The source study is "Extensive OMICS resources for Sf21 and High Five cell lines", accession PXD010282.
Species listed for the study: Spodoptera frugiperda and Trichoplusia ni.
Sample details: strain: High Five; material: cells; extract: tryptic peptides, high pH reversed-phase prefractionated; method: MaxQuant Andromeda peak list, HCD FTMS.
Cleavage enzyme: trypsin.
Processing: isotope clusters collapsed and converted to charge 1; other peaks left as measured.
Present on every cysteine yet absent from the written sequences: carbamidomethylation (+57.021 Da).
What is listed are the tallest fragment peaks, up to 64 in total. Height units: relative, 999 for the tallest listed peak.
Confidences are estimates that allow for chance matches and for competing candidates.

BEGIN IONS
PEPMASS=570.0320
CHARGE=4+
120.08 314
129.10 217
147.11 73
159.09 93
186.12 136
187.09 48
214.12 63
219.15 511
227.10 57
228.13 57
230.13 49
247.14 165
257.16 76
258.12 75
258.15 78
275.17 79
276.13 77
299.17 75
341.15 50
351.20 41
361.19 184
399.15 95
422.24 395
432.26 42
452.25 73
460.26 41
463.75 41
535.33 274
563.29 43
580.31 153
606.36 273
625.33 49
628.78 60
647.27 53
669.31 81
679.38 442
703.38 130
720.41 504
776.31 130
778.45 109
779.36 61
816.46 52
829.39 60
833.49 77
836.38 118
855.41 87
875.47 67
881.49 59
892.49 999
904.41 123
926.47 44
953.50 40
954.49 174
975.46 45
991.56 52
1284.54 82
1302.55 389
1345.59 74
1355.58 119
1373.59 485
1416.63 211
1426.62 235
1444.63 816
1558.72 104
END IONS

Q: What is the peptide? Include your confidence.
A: KMEEEEKPEGDAALNALFQK (0.99)

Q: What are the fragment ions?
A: 120.08 immonium F, 129.10 y1-H2O+, 147.11 y1+, 227.10 internal PE, 228.13 internal LN, 257.16 y2-H2O+, 275.17 y2+, 276.13 internal FQ, 299.17 internal ALN, 361.19 a3+, 399.15 internal PEGD, 422.24 y3+, 460.26 internal ALFQ, 535.33 y4+, 606.36 y5+, 647.27 b5+, 703.38 y6-NH3+, 720.41 y6+, 776.31 b6+, 779.36 b14++, 816.46 y7-NH3+, 833.49 y7+, 836.38 b15++, 904.41 b7+, 1284.54 b11-H2O+, 1302.55 b11+, 1345.59 a12+, 1355.58 b12-H2O+, 1373.59 b12+, 1416.63 a13+, 1426.62 b13-H2O+, 1444.63 b13+

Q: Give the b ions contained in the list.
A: b5, b6, b7, b11, b12, b13, b14 and b15.

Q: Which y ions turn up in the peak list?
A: y1, y2, y3, y4, y5, y6 and y7.